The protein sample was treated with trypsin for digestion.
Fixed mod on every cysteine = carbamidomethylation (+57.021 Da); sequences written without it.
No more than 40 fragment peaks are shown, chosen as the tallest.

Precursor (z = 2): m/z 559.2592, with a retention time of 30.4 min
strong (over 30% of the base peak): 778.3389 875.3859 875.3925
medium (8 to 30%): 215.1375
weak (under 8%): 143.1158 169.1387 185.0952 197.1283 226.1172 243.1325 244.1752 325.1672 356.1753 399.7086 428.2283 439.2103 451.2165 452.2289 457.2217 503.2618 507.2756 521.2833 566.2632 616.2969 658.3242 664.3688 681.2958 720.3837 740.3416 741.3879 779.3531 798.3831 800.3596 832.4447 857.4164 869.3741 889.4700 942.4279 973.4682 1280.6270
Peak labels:
  451.22 y3
  566.26 y4
  681.30 y5
  778.34 y6
  875.39 y7
  243.13 b2
  215.14 a2
  779.35 y6 isotope
Potential peptides:
- EIPPDDFER [very strong]
Intensity explained: 35%; Bond coverage: 5 of 8; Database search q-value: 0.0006